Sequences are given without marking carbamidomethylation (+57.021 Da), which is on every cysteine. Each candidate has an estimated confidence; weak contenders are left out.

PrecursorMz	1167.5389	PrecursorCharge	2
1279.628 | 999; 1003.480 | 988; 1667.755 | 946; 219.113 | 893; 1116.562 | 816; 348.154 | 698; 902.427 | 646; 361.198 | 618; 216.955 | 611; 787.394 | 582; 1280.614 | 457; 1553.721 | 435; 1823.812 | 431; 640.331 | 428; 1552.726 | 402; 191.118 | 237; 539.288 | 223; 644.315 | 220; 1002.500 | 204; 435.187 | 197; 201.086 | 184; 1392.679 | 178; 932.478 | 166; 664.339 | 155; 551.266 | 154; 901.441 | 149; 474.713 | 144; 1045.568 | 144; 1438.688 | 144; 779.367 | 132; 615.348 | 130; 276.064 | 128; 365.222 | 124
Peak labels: y3 +FAK at 365.222, y5 +SS at 539.288, y6 +T at 640.331, y7 +F at 787.394, y8 +D at 902.427, y9 +T at 1003.480, y10 +L at 1116.562, y11 +Y at 1279.628, y12 +L at 1392.679, y13 +C at 1552.726, y14 +D at 1667.755, b2 +FA at 219.113, b3 +E at 348.154, a2 at 191.118, int(AE) at 201.086, int(DC) at 276.064, int(YGVD) at 435.187, y13 13C at 1553.721
Proposed peptide: FAEYGVDCLYLTDFTSSFAK
Confidence in the match: secure
Molecular formula: C108H152N22O34S; Calculated mass: 2333.0562 Da; Precursor error: +3.0 ppm; Matched intensity: 70%; Neutral mass: 2333.063 Da

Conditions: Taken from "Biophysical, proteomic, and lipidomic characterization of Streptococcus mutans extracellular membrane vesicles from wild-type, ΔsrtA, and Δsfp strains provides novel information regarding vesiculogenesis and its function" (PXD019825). Species: Streptococcus mutans serotype C. Experimental condition: material: cytoplasmic membrane; medium: Terleckyj defined medium; genotype: srtA deletion. Protein digestion was performed with trypsin. Spectra were acquired on Q Exactive HF.